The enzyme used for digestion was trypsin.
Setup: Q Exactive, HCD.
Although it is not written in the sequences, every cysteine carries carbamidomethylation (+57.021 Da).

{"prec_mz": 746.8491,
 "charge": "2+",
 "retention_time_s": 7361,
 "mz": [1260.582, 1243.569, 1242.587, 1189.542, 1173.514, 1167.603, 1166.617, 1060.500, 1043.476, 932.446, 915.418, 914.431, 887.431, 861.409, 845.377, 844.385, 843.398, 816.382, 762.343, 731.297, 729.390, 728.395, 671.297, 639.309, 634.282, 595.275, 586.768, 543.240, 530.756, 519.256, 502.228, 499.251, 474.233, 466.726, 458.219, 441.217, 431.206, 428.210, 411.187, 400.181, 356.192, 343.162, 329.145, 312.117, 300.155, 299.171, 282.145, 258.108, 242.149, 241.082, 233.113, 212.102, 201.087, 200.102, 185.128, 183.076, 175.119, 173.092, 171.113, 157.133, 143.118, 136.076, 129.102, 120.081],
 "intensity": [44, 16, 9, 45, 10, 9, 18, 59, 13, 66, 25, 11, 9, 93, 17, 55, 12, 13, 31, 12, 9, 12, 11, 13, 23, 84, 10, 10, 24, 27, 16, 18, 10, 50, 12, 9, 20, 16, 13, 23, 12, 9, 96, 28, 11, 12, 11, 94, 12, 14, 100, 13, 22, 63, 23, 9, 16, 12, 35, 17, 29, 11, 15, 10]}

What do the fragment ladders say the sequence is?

For precursor m/z 746.8491 and charge 2+: neutral mass 1491.684 Da.

Take a proton (1.007) as the start and read the b series from the N-terminus:
b2 185.128: +184.121 = a gap consistent with A + L/I
b3 242.149: +57.021 = G
b4 356.192: +114.043 = N
b5 519.256: +163.064 = Y
b6 634.282: +115.026 = D
b7 762.343: +128.061 = Q
b8 861.409: +99.066 = V
b9 932.446: +71.037 = A
b10 1060.500: +128.054 = Q
b11 1189.542: +129.042 = E
b12 1260.582: +71.040 = A
The gap from the last b ion to the whole peptide (MH+, less water) is 214.10, which corresponds to a gap consistent with D + V

These steps get as far as [184.121 Da]GNYDQVAQEA[214.10 Da], leaving the gaps open.

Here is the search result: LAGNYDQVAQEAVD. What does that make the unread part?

The gap of 184.121 is LA, calculated 184.121.
The gap of 214.10 is VD, calculated 214.095.
The peptide's calculated mass is 1491.684 Da.

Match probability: 99%
Fragment ions:
233.113 y2
329.145 internal AQE
258.108 internal QE
861.409 b8
932.446 b9
200.102 internal AQ
1060.500 b10
844.385 b8-NH3
1189.542 b11
1260.582 b12
171.113 internal VA
762.343 b7
143.118 internal VA-CO
519.256 b5
915.418 b9-NH3
185.128 b2
400.181 internal AQEA
634.282 b6
201.087 internal EA
157.133 a2
502.228 b5-NH3
428.210 internal VAQE
1043.476 b10-NH3
242.149 b3
356.192 b4
843.398 b8-H2O
299.171 internal QVA
173.092 internal EA-CO
300.155 internal EAV
136.076 imm Y
282.145 internal EAV-H2O
914.431 b9-H2O
543.240 y5-H2O
343.162 internal DQV
183.076 internal EA-H2O